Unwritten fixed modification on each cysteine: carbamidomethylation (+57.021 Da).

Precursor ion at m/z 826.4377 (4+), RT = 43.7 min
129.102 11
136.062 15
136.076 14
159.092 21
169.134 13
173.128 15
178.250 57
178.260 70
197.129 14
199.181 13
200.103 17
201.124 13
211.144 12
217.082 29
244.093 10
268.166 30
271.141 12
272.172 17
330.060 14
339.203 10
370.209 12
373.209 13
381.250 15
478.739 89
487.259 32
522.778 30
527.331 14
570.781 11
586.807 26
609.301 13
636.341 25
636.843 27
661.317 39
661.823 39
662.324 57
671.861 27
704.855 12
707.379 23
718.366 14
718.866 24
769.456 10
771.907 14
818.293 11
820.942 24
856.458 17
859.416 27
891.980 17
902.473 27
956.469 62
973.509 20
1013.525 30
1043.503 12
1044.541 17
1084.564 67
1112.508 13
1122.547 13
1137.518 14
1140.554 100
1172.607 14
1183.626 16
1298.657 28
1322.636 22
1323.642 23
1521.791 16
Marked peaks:
y1-H2O: 129.102
int. PV-CO: 169.134
int. PV: 197.129
int. AQ: 200.103
int. LP: 211.144
int. PVA: 268.166
int. AAQ: 271.141
int. PVAA: 339.203
int. VAAQ: 370.209
int. PVAL: 381.250
y10++: 478.739
b9++: 487.259
b10++: 522.778
y12++: 570.781
b11++: 586.807
b5: 609.301
b12++: 636.341
b12++ isotope: 636.843
y7: 661.317
b13++: 671.861
b14++: 707.379
b16++: 820.942
b17++: 856.458
y9: 859.416
b18++: 891.980
b8: 902.473
y10: 956.469
b9: 973.509
y11: 1043.503
b10: 1044.541
y12-H2O: 1122.547
y12: 1140.554
b11: 1172.607
Top hit: RPPEEPPVAAQVAAQVAAPVALPSPPTPSDGGTK
Estimated probability: 0.90
Molecular formula: C146H236N40O47 | Theoretical neutral mass: 3301.7307 Da | Mass error: -2.7 ppm | Explained intensity: 54% | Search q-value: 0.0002 | Protein: 1-phosphatidylinositol 4,5-bisphosphate phosphodiesterase delta-3 (PLCD3, Q8N3E9) | Position in protein: 11-44 | Precursor neutral mass: 3301.722 Da | Order taken from the database: R1-E5, P6-V8, Q15-V16, P19-L22, P26-T27, P28-K34

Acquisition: The biological material was derived from Homo sapiens. Conditions of this sample: material: cell lysate affinity pull-down; extract: anti-HA pull-down. Protease for the digest: trypsin. The measurements used Orbitrap Fusion Lumos as the mass spectrometer and HCD for fragmentation.